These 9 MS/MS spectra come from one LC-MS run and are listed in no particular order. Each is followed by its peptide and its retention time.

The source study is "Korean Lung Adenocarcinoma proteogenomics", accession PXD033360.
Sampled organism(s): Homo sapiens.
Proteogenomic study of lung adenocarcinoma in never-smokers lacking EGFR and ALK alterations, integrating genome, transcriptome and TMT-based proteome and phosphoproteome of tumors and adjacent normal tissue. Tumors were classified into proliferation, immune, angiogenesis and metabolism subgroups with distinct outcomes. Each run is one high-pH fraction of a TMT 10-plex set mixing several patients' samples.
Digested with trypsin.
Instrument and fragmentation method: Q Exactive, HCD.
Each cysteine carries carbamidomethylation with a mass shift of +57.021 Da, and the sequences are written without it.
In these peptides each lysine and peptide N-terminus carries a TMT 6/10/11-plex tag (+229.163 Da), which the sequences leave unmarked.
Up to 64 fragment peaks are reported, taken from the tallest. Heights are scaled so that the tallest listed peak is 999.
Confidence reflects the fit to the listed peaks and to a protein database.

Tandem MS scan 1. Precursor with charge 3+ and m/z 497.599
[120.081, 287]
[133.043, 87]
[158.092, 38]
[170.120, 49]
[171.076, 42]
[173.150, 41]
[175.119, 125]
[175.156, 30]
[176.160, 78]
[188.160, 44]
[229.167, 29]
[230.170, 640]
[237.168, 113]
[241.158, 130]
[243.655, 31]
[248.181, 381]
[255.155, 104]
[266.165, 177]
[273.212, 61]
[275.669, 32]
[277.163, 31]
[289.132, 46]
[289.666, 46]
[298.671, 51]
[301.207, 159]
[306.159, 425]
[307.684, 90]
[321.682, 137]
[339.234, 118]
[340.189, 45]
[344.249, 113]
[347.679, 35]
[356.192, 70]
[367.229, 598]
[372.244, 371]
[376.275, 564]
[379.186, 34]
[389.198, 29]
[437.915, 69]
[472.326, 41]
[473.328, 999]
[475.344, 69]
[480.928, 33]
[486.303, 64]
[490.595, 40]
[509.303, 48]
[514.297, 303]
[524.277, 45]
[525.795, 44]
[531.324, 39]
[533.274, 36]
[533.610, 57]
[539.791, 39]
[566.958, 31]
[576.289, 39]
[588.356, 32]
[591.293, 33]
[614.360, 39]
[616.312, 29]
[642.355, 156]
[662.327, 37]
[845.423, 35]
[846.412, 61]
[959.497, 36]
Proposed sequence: HFQCTDPK 0.98
Ion assignments:
[120.081, 287] [imm F]
[133.043, 87] [imm C(cam)]
[158.092, 38] [n/a]
[170.120, 49] [n/a]
[171.076, 42] [n/a]
[173.150, 41] [n/a]
[175.119, 125] [n/a]
[175.156, 30] [n/a]
[176.160, 78] [n/a]
[188.160, 44] [n/a]
[229.167, 29] [n/a]
[230.170, 640] [intact tag]
[237.168, 113] [y2++]
[241.158, 130] [n/a]
[243.655, 31] [n/a]
[248.181, 381] [n/a]
[255.155, 104] [n/a]
[266.165, 177] [n/a]
[273.212, 61] [n/a]
[275.669, 32] [n/a]
[277.163, 31] [n/a]
[289.132, 46] [n/a]
[289.666, 46] [n/a]
[298.671, 51] [n/a]
[301.207, 159] [n/a]
[306.159, 425] [n/a]
[307.684, 90] [n/a]
[321.682, 137] [b3++]
[339.234, 118] [a1]
[340.189, 45] [n/a]
[344.249, 113] [n/a]
[347.679, 35] [n/a]
[356.192, 70] [n/a]
[367.229, 598] [b1]
[372.244, 371] [n/a]
[376.275, 564] [y1]
[379.186, 34] [n/a]
[389.198, 29] [n/a]
[437.915, 69] [n/a]
[472.326, 41] [n/a]
[473.328, 999] [y2]
[475.344, 69] [n/a]
[480.928, 33] [n/a]
[486.303, 64] [a2]
[490.595, 40] [n/a]
[509.303, 48] [n/a]
[514.297, 303] [b2]
[524.277, 45] [n/a]
[525.795, 44] [n/a]
[531.324, 39] [n/a]
[533.274, 36] [n/a]
[533.610, 57] [n/a]
[539.791, 39] [n/a]
[566.958, 31] [n/a]
[576.289, 39] [n/a]
[588.356, 32] [y3]
[591.293, 33] [n/a]
[614.360, 39] [a3]
[616.312, 29] [n/a]
[642.355, 156] [b3]
[662.327, 37] [n/a]
[845.423, 35] [n/a]
[846.412, 61] [n/a]
[959.497, 36] [n/a]
Retention time: 91.7 min

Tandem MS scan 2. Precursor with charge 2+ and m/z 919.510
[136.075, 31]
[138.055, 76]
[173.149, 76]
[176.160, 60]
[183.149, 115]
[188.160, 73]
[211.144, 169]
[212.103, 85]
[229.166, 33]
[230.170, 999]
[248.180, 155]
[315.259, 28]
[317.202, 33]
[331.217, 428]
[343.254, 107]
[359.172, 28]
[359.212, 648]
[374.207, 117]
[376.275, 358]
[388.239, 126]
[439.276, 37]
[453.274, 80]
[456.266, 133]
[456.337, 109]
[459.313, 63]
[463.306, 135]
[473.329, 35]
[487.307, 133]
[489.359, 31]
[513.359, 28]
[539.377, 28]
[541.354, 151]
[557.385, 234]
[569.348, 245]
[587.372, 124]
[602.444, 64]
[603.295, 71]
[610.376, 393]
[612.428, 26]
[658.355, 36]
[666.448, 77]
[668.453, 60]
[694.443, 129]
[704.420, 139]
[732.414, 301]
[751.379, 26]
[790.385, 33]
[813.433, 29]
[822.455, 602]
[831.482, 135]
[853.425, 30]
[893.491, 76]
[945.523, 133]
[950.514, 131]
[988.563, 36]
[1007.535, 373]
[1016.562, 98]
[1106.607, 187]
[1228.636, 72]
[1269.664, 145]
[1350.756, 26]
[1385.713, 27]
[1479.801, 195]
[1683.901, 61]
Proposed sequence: EPLYVGGAPDFSK 0.99
Ion assignments:
[136.075, 31] [imm Y]
[138.055, 76] [n/a]
[173.149, 76] [n/a]
[176.160, 60] [n/a]
[183.149, 115] [internal-PL-CO]
[188.160, 73] [n/a]
[211.144, 169] [internal-PL]
[212.103, 85] [n/a]
[229.166, 33] [n/a]
[230.170, 999] [intact tag]
[248.180, 155] [n/a]
[315.259, 28] [n/a]
[317.202, 33] [n/a]
[331.217, 428] [a1]
[343.254, 107] [n/a]
[359.172, 28] [n/a]
[359.212, 648] [b1]
[374.207, 117] [internal-PLY]
[376.275, 358] [y1]
[388.239, 126] [n/a]
[439.276, 37] [n/a]
[453.274, 80] [n/a]
[456.266, 133] [b2]
[456.337, 109] [n/a]
[459.313, 63] [n/a]
[463.306, 135] [y2]
[473.329, 35] [n/a]
[487.307, 133] [n/a]
[489.359, 31] [n/a]
[513.359, 28] [n/a]
[539.377, 28] [n/a]
[541.354, 151] [a3]
[557.385, 234] [n/a]
[569.348, 245] [b3]
[587.372, 124] [n/a]
[602.444, 64] [n/a]
[603.295, 71] [n/a]
[610.376, 393] [y3]
[612.428, 26] [n/a]
[658.355, 36] [n/a]
[666.448, 77] [n/a]
[668.453, 60] [n/a]
[694.443, 129] [n/a]
[704.420, 139] [a4]
[732.414, 301] [b4]
[751.379, 26] [n/a]
[790.385, 33] [n/a]
[813.433, 29] [n/a]
[822.455, 602] [y5]
[831.482, 135] [b5]
[853.425, 30] [n/a]
[893.491, 76] [y6]
[945.523, 133] [b7]
[950.514, 131] [y7]
[988.563, 36] [a8]
[1007.535, 373] [y8]
[1016.562, 98] [b8]
[1106.607, 187] [y9]
[1228.636, 72] [b10]
[1269.664, 145] [y10]
[1350.756, 26] [n/a]
[1385.713, 27] [n/a]
[1479.801, 195] [y12]
[1683.901, 61] [n/a]
Retention time: 153.9 min

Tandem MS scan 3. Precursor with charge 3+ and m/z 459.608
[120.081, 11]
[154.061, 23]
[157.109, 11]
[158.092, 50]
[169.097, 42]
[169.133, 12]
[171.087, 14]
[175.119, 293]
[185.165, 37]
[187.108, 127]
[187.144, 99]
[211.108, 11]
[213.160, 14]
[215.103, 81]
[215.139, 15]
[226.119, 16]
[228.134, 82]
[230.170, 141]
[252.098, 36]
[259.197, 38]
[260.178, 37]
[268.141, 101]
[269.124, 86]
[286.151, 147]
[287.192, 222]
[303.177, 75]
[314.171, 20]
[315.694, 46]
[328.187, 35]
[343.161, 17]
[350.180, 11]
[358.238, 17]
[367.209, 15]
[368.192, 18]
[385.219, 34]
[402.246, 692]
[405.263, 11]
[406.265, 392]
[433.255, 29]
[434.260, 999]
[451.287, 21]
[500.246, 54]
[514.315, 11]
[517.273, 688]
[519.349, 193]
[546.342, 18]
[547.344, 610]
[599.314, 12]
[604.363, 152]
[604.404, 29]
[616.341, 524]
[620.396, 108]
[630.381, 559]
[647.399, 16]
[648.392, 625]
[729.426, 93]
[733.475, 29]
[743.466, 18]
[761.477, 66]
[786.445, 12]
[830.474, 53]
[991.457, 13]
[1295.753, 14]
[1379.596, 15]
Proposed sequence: GFITIVDVQR 0.99
Ion assignments:
[120.081, 11] [imm F]
[154.061, 23] [n/a]
[157.109, 11] [y1-H2O]
[158.092, 50] [y1-NH3]
[169.097, 42] [n/a]
[169.133, 12] [n/a]
[171.087, 14] [n/a]
[175.119, 293] [y1]
[185.165, 37] [internal-IV-CO]
[187.108, 127] [internal-VD-CO]
[187.144, 99] [internal-IT-CO]
[211.108, 11] [n/a]
[213.160, 14] [internal-IV]
[215.103, 81] [internal-VD]
[215.139, 15] [internal-IT]
[226.119, 16] [n/a]
[228.134, 82] [internal-VQ]
[230.170, 141] [intact tag]
[252.098, 36] [n/a]
[259.197, 38] [a1]
[260.178, 37] [n/a]
[268.141, 101] [n/a]
[269.124, 86] [n/a]
[286.151, 147] [y2-NH3]
[287.192, 222] [b1]
[303.177, 75] [y2]
[314.171, 20] [internal-VDV]
[315.694, 46] [n/a]
[328.187, 35] [internal-IVD]
[343.161, 17] [internal-DVQ]
[350.180, 11] [n/a]
[358.238, 17] [n/a]
[367.209, 15] [n/a]
[368.192, 18] [n/a]
[385.219, 34] [y3-NH3]
[402.246, 692] [y3]
[405.263, 11] [n/a]
[406.265, 392] [a2]
[433.255, 29] [n/a]
[434.260, 999] [b2]
[451.287, 21] [n/a]
[500.246, 54] [y4-NH3]
[514.315, 11] [n/a]
[517.273, 688] [y4]
[519.349, 193] [a3]
[546.342, 18] [n/a]
[547.344, 610] [b3]
[599.314, 12] [y5-NH3]
[604.363, 152] [n/a]
[604.404, 29] [n/a]
[616.341, 524] [y5]
[620.396, 108] [a4]
[630.381, 559] [b4-H2O]
[647.399, 16] [n/a]
[648.392, 625] [b4]
[729.426, 93] [y6]
[733.475, 29] [n/a]
[743.466, 18] [b5-H2O]
[761.477, 66] [b5]
[786.445, 12] [n/a]
[830.474, 53] [y7]
[991.457, 13] [n/a]
[1295.753, 14] [n/a]
[1379.596, 15] [n/a]
Retention time: 158.0 min

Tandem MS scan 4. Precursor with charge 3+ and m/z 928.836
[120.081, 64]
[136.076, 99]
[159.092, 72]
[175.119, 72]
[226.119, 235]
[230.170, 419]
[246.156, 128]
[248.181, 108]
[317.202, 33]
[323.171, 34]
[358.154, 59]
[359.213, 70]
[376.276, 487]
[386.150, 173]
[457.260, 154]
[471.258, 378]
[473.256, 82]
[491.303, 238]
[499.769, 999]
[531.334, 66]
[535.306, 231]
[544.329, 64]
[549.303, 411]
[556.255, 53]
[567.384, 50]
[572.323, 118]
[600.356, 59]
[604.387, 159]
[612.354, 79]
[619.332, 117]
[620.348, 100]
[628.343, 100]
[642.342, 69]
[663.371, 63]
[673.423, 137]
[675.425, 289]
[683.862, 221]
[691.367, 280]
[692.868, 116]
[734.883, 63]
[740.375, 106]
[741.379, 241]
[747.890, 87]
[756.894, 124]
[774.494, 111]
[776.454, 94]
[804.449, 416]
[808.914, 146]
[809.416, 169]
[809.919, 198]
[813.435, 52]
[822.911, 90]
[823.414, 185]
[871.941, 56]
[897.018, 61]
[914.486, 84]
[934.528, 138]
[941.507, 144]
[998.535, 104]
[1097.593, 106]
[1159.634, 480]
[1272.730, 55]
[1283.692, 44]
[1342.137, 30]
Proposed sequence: SITCIHGVWTQLPQCVAIDK 0.99
Ion assignments:
[120.081, 64] [n/a]
[136.076, 99] [n/a]
[159.092, 72] [imm W]
[175.119, 72] [n/a]
[226.119, 235] [internal-PQ]
[230.170, 419] [intact tag]
[246.156, 128] [y2++]
[248.181, 108] [n/a]
[317.202, 33] [b1]
[323.171, 34] [n/a]
[358.154, 59] [n/a]
[359.213, 70] [n/a]
[376.276, 487] [y1]
[386.150, 173] [internal-PQC]
[457.260, 154] [n/a]
[471.258, 378] [b6++]
[473.256, 82] [n/a]
[491.303, 238] [y2]
[499.769, 999] [b7++]
[531.334, 66] [b3]
[535.306, 231] [n/a]
[544.329, 64] [n/a]
[549.303, 411] [b8++]
[556.255, 53] [internal-PQCVA]
[567.384, 50] [n/a]
[572.323, 118] [n/a]
[600.356, 59] [n/a]
[604.387, 159] [y3]
[612.354, 79] [n/a]
[619.332, 117] [n/a]
[620.348, 100] [n/a]
[628.343, 100] [n/a]
[642.342, 69] [b9++]
[663.371, 63] [a4]
[673.423, 137] [n/a]
[675.425, 289] [y4]
[683.862, 221] [b10-H2O++]
[691.367, 280] [b4]
[692.868, 116] [b10++]
[734.883, 63] [n/a]
[740.375, 106] [n/a]
[741.379, 241] [n/a]
[747.890, 87] [b11-H2O++]
[756.894, 124] [b11++]
[774.494, 111] [y5]
[776.454, 94] [a5]
[804.449, 416] [b5]
[808.914, 146] [n/a]
[809.416, 169] [n/a]
[809.919, 198] [n/a]
[813.435, 52] [b12++]
[822.911, 90] [n/a]
[823.414, 185] [n/a]
[871.941, 56] [n/a]
[897.018, 61] [n/a]
[914.486, 84] [n/a]
[934.528, 138] [y6]
[941.507, 144] [b6]
[998.535, 104] [b7]
[1097.593, 106] [b8]
[1159.634, 480] [y8]
[1272.730, 55] [y9]
[1283.692, 44] [n/a]
[1342.137, 30] [n/a]
Retention time: 159.2 min

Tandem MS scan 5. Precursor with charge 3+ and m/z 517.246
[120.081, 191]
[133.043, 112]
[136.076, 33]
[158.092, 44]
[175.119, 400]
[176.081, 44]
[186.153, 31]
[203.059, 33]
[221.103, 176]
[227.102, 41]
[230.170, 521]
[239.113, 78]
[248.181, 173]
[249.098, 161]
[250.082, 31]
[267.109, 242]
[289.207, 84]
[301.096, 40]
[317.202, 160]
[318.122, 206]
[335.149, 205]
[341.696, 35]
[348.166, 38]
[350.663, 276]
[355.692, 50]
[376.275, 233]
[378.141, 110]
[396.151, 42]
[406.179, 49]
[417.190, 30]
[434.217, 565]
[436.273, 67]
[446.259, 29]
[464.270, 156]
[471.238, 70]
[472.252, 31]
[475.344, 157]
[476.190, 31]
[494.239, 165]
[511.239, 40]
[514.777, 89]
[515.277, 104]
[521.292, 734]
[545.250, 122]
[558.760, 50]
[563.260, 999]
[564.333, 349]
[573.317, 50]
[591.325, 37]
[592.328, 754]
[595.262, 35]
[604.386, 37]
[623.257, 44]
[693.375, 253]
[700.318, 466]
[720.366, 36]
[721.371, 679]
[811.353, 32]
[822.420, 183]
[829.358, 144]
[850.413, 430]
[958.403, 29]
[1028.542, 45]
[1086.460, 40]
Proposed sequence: SFGAEEHEVCR 0.99
Ion assignments:
[120.081, 191] [imm F]
[133.043, 112] [imm C(cam)]
[136.076, 33] [n/a]
[158.092, 44] [y1-NH3]
[175.119, 400] [y1]
[176.081, 44] [n/a]
[186.153, 31] [n/a]
[203.059, 33] [n/a]
[221.103, 176] [n/a]
[227.102, 41] [n/a]
[230.170, 521] [intact tag]
[239.113, 78] [internal-EH-CO]
[248.181, 173] [n/a]
[249.098, 161] [internal-EH-H2O]
[250.082, 31] [n/a]
[267.109, 242] [internal-EH]
[289.207, 84] [a1]
[301.096, 40] [n/a]
[317.202, 160] [b1]
[318.122, 206] [y2-NH3]
[335.149, 205] [y2]
[341.696, 35] [n/a]
[348.166, 38] [n/a]
[350.663, 276] [y5++]
[355.692, 50] [n/a]
[376.275, 233] [n/a]
[378.141, 110] [internal-EEH-H2O]
[396.151, 42] [internal-EEH]
[406.179, 49] [y6-H2O++]
[417.190, 30] [y3-NH3]
[434.217, 565] [y3]
[436.273, 67] [a2]
[446.259, 29] [b2-H2O]
[464.270, 156] [b2]
[471.238, 70] [n/a]
[472.252, 31] [n/a]
[475.344, 157] [n/a]
[476.190, 31] [n/a]
[494.239, 165] [b7++]
[511.239, 40] [p-H2O+++]
[514.777, 89] [n/a]
[515.277, 104] [n/a]
[521.292, 734] [b3]
[545.250, 122] [y4-H2O]
[558.760, 50] [b8++]
[563.260, 999] [y4]
[564.333, 349] [a4]
[573.317, 50] [n/a]
[591.325, 37] [n/a]
[592.328, 754] [b4]
[595.262, 35] [n/a]
[604.386, 37] [n/a]
[623.257, 44] [n/a]
[693.375, 253] [a5]
[700.318, 466] [y5]
[720.366, 36] [n/a]
[721.371, 679] [b5]
[811.353, 32] [y6-H2O]
[822.420, 183] [a6]
[829.358, 144] [y6]
[850.413, 430] [b6]
[958.403, 29] [y7]
[1028.542, 45] [n/a]
[1086.460, 40] [y9]
Retention time: 95.9 min

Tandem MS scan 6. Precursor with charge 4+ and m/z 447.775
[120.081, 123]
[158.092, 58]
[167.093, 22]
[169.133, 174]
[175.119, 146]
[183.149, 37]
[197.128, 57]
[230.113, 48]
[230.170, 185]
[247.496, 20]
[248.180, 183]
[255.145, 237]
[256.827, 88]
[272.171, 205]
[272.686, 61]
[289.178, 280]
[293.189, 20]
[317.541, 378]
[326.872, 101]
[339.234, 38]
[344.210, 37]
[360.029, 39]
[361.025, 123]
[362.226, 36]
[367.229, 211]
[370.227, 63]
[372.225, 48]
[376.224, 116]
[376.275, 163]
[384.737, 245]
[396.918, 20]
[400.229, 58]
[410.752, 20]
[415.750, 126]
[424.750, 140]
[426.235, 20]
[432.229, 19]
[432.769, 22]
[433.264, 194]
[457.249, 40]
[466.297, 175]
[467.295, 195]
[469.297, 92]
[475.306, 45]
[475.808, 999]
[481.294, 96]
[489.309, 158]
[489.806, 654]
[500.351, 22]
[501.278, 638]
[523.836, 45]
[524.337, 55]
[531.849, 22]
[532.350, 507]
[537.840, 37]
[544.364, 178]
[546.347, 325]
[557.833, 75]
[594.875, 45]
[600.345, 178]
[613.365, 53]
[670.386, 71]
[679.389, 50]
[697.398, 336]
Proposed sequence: RRPEPIIPVTQPR 0.99
Ion assignments:
[120.081, 123] [n/a]
[158.092, 58] [y1-NH3]
[167.093, 22] [n/a]
[169.133, 174] [internal-PV-CO]
[175.119, 146] [y1]
[183.149, 37] [n/a]
[197.128, 57] [internal-PV]
[230.113, 48] [internal-TQ]
[230.170, 185] [intact tag]
[247.496, 20] [n/a]
[248.180, 183] [n/a]
[255.145, 237] [y2-NH3]
[256.827, 88] [b4+++]
[272.171, 205] [y2]
[272.686, 61] [n/a]
[289.178, 280] [b5+++]
[293.189, 20] [n/a]
[317.541, 378] [n/a]
[326.872, 101] [b6+++]
[339.234, 38] [n/a]
[344.210, 37] [n/a]
[360.029, 39] [n/a]
[361.025, 123] [n/a]
[362.226, 36] [n/a]
[367.229, 211] [n/a]
[370.227, 63] [n/a]
[372.225, 48] [n/a]
[376.224, 116] [b4-NH3++]
[376.275, 163] [n/a]
[384.737, 245] [b4++]
[396.918, 20] [b8+++]
[400.229, 58] [y3]
[410.752, 20] [n/a]
[415.750, 126] [n/a]
[424.750, 140] [b5-NH3++]
[426.235, 20] [internal-PVTQ]
[432.229, 19] [n/a]
[432.769, 22] [n/a]
[433.264, 194] [b5++]
[457.249, 40] [n/a]
[466.297, 175] [n/a]
[467.295, 195] [n/a]
[469.297, 92] [n/a]
[475.306, 45] [n/a]
[475.808, 999] [n/a]
[481.294, 96] [b6-NH3++]
[489.309, 158] [n/a]
[489.806, 654] [b6++]
[500.351, 22] [n/a]
[501.278, 638] [y4]
[523.836, 45] [n/a]
[524.337, 55] [n/a]
[531.849, 22] [n/a]
[532.350, 507] [n/a]
[537.840, 37] [n/a]
[544.364, 178] [n/a]
[546.347, 325] [b7++]
[557.833, 75] [n/a]
[594.875, 45] [b8++]
[600.345, 178] [y5]
[613.365, 53] [n/a]
[670.386, 71] [n/a]
[679.389, 50] [y6-H2O]
[697.398, 336] [y6]
Retention time: 98.2 min

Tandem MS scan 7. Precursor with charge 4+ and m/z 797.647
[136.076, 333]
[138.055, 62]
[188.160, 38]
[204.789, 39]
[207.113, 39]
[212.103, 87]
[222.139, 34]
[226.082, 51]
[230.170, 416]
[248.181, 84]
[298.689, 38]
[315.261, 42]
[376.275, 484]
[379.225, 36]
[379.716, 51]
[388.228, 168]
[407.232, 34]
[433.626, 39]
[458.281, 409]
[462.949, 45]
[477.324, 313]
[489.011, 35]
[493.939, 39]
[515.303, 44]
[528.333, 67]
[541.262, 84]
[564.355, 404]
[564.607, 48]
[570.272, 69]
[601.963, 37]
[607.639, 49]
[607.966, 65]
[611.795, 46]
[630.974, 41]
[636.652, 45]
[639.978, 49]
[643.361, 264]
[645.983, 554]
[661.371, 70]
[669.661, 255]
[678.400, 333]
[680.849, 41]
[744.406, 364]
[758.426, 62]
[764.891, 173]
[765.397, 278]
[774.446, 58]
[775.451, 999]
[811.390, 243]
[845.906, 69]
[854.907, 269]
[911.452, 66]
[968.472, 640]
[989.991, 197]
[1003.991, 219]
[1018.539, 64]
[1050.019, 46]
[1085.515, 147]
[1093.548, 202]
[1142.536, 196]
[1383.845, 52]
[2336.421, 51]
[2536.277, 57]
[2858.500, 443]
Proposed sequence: LDGQTPHDERQDSINAYNEPNSTK 0.99
Ion assignments:
[136.076, 333] [imm Y]
[138.055, 62] [n/a]
[188.160, 38] [n/a]
[204.789, 39] [n/a]
[207.113, 39] [n/a]
[212.103, 87] [internal-PN]
[222.139, 34] [n/a]
[226.082, 51] [n/a]
[230.170, 416] [intact tag]
[248.181, 84] [n/a]
[298.689, 38] [n/a]
[315.261, 42] [a1]
[376.275, 484] [y1]
[379.225, 36] [y5-H2O++]
[379.716, 51] [y5-NH3++]
[388.228, 168] [y5++]
[407.232, 34] [n/a]
[433.626, 39] [n/a]
[458.281, 409] [b2]
[462.949, 45] [n/a]
[477.324, 313] [y2]
[489.011, 35] [n/a]
[493.939, 39] [n/a]
[515.303, 44] [b3]
[528.333, 67] [n/a]
[541.262, 84] [b12+++]
[564.355, 404] [y3]
[564.607, 48] [n/a]
[570.272, 69] [b13+++]
[601.963, 37] [n/a]
[607.639, 49] [n/a]
[607.966, 65] [b14+++]
[611.795, 46] [b9++]
[630.974, 41] [n/a]
[636.652, 45] [n/a]
[639.978, 49] [n/a]
[643.361, 264] [b4]
[645.983, 554] [b15+++]
[661.371, 70] [y4-NH3]
[669.661, 255] [b16+++]
[678.400, 333] [y4]
[680.849, 41] [b10-H2O++]
[744.406, 364] [b5]
[758.426, 62] [y5-NH3]
[764.891, 173] [n/a]
[765.397, 278] [n/a]
[774.446, 58] [n/a]
[775.451, 999] [y5]
[811.390, 243] [b12++]
[845.906, 69] [b13-H2O++]
[854.907, 269] [b13++]
[911.452, 66] [b14++]
[968.472, 640] [b15++]
[989.991, 197] [n/a]
[1003.991, 219] [b16++]
[1018.539, 64] [y7]
[1050.019, 46] [n/a]
[1085.515, 147] [b17++]
[1093.548, 202] [b8]
[1142.536, 196] [b18++]
[1383.845, 52] [n/a]
[2336.421, 51] [n/a]
[2536.277, 57] [n/a]
[2858.500, 443] [n/a]
Retention time: 109.5 min

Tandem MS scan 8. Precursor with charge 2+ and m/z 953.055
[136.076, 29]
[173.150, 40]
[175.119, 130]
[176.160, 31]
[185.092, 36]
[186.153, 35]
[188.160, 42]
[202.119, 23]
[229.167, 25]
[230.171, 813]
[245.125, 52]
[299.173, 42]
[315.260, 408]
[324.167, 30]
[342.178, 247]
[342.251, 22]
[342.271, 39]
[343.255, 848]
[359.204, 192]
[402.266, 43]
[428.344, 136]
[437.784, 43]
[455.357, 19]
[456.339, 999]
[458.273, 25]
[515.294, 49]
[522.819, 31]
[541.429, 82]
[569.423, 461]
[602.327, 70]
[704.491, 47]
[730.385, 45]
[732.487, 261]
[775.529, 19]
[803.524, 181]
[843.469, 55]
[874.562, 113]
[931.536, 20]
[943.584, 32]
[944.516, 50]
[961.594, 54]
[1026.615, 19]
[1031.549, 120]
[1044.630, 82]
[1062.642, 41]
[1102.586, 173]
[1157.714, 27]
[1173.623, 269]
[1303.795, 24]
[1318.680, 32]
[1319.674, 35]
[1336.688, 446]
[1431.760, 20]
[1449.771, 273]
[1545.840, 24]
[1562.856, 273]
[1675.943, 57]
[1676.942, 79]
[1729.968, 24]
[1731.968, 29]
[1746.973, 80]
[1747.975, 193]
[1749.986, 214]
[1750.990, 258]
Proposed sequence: LLIYAASTLQSGVPSR 0.99
Ion assignments:
[136.076, 29] [imm Y]
[173.150, 40] [n/a]
[175.119, 130] [y1]
[176.160, 31] [n/a]
[185.092, 36] [internal-PS]
[186.153, 35] [n/a]
[188.160, 42] [n/a]
[202.119, 23] [n/a]
[229.167, 25] [n/a]
[230.171, 813] [intact tag]
[245.125, 52] [y2-NH3]
[299.173, 42] [n/a]
[315.260, 408] [a1]
[324.167, 30] [n/a]
[342.178, 247] [y3-NH3]
[342.251, 22] [n/a]
[342.271, 39] [n/a]
[343.255, 848] [b1]
[359.204, 192] [y3]
[402.266, 43] [n/a]
[428.344, 136] [a2]
[437.784, 43] [n/a]
[455.357, 19] [n/a]
[456.339, 999] [b2]
[458.273, 25] [y4]
[515.294, 49] [y5]
[522.819, 31] [n/a]
[541.429, 82] [a3]
[569.423, 461] [b3]
[602.327, 70] [y6]
[704.491, 47] [a4]
[730.385, 45] [y7]
[732.487, 261] [b4]
[775.529, 19] [a5]
[803.524, 181] [b5]
[843.469, 55] [y8]
[874.562, 113] [b6]
[931.536, 20] [n/a]
[943.584, 32] [b7-H2O]
[944.516, 50] [y9]
[961.594, 54] [b7]
[1026.615, 19] [n/a]
[1031.549, 120] [y10]
[1044.630, 82] [b8-H2O]
[1062.642, 41] [b8]
[1102.586, 173] [y11]
[1157.714, 27] [b9-H2O]
[1173.623, 269] [y12]
[1303.795, 24] [b10]
[1318.680, 32] [y13-H2O]
[1319.674, 35] [y13-H2O isotope]
[1336.688, 446] [y13]
[1431.760, 20] [y14-H2O]
[1449.771, 273] [y14]
[1545.840, 24] [y15-NH3]
[1562.856, 273] [y15]
[1675.943, 57] [n/a]
[1676.942, 79] [n/a]
[1729.968, 24] [n/a]
[1731.968, 29] [n/a]
[1746.973, 80] [n/a]
[1747.975, 193] [n/a]
[1749.986, 214] [n/a]
[1750.990, 258] [n/a]
Retention time: 170.5 min

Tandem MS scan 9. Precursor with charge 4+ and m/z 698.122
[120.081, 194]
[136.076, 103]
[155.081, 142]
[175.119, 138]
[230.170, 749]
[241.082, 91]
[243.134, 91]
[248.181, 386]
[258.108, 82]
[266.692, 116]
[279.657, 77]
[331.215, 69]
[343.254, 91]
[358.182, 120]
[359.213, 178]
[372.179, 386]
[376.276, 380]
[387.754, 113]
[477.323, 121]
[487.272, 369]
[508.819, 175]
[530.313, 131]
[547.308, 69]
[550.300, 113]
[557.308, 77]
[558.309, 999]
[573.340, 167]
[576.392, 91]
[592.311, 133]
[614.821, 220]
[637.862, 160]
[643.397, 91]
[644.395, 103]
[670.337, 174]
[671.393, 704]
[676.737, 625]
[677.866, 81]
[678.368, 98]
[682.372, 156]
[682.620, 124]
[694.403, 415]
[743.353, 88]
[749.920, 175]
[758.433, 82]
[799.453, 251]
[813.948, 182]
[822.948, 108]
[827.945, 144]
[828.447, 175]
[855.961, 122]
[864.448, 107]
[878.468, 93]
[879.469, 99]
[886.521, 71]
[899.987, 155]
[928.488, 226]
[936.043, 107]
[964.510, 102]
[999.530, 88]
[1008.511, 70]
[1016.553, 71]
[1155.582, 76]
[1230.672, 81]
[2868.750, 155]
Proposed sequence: EQALQEAM(+15.99)EQLEQLELERK 0.98
Ion assignments:
[120.081, 194] [n/a]
[136.076, 103] [n/a]
[155.081, 142] [n/a]
[175.119, 138] [n/a]
[230.170, 749] [intact tag]
[241.082, 91] [n/a]
[243.134, 91] [n/a]
[248.181, 386] [n/a]
[258.108, 82] [n/a]
[266.692, 116] [y2++]
[279.657, 77] [n/a]
[331.215, 69] [y3++]
[343.254, 91] [n/a]
[358.182, 120] [n/a]
[359.213, 178] [b1]
[372.179, 386] [internal-ELE]
[376.276, 380] [y1]
[387.754, 113] [y4++]
[477.323, 121] [n/a]
[487.272, 369] [b2]
[508.819, 175] [y6++]
[530.313, 131] [a3]
[547.308, 69] [n/a]
[550.300, 113] [n/a]
[557.308, 77] [n/a]
[558.309, 999] [b3]
[573.340, 167] [n/a]
[576.392, 91] [n/a]
[592.311, 133] [n/a]
[614.821, 220] [n/a]
[637.862, 160] [n/a]
[643.397, 91] [a4]
[644.395, 103] [y3-NH3]
[670.337, 174] [n/a]
[671.393, 704] [b4]
[676.737, 625] [n/a]
[677.866, 81] [n/a]
[678.368, 98] [n/a]
[682.372, 156] [n/a]
[682.620, 124] [n/a]
[694.403, 415] [n/a]
[743.353, 88] [n/a]
[749.920, 175] [n/a]
[758.433, 82] [n/a]
[799.453, 251] [b5]
[813.948, 182] [y11-NH3++]
[822.948, 108] [n/a]
[827.945, 144] [n/a]
[828.447, 175] [n/a]
[855.961, 122] [n/a]
[864.448, 107] [n/a]
[878.468, 93] [n/a]
[879.469, 99] [n/a]
[886.521, 71] [y5-NH3]
[899.987, 155] [n/a]
[928.488, 226] [b6]
[936.043, 107] [n/a]
[964.510, 102] [n/a]
[999.530, 88] [b7]
[1008.511, 70] [n/a]
[1016.553, 71] [n/a]
[1155.582, 76] [n/a]
[1230.672, 81] [n/a]
[2868.750, 155] [n/a]
Retention time: 151.8 min